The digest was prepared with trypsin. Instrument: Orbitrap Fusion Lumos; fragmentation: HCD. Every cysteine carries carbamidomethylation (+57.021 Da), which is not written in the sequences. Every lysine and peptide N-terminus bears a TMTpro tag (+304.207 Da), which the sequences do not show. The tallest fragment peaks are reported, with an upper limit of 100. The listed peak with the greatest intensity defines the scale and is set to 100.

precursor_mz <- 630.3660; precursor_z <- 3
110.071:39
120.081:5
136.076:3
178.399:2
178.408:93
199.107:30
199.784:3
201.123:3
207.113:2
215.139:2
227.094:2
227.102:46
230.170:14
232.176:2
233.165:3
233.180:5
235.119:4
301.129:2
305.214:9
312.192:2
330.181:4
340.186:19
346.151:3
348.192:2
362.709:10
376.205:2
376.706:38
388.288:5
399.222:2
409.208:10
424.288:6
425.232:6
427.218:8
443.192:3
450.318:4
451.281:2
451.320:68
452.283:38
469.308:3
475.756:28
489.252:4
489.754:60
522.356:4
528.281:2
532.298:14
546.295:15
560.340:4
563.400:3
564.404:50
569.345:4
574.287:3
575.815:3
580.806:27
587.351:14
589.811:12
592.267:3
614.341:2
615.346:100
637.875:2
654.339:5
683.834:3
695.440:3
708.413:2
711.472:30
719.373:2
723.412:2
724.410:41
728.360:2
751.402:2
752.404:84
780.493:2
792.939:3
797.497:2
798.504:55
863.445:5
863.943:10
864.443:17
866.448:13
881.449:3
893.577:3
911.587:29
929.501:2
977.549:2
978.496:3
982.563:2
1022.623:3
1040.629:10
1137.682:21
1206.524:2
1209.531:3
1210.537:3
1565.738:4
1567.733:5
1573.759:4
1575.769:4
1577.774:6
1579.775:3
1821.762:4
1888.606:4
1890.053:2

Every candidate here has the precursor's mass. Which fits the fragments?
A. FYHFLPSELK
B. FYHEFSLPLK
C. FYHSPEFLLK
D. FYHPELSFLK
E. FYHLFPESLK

D = FYHPELSFLK. Matched ions (b and y): 10 for A, 10 for B, 9 for C, 18 for D and 10 for E.

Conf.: 0.99
Marked peaks: y1 (451.32), y2 (564.40), y3 (711.47), y4 (798.50), y5 (911.59), y6 (1040.63), y7 (1137.68), y7(2+) (569.35), y8(2+) (637.88), b1 (452.28), b2 (615.35), b3 (752.40), b3(2+) (376.71), b4(2+) (425.23), b5 (978.50), b5(2+) (489.75), b6(2+) (546.30), b7(2+) (589.81), y4-H2O (780.49), y5-H2O (893.58), y6-H2O (1022.62), y7-H2O(2+) (560.34), b7-H2O(2+) (580.81), b8-H2O(2+) (654.34), a1 (424.29), a2 (587.35), a3 (724.41), int(PE-CO) (199.11), int(LS) (201.12), int(PE) (227.10), int(HP) (235.12), int(YH) (301.13), int(LSF-H2O) (330.18), int(PEL) (340.19), int(LSF) (348.19), int(PELS) (427.22), int(PELSF) (574.29), immonium H (110.07), immonium F (120.08), immonium Y (136.08), whole tag (305.21)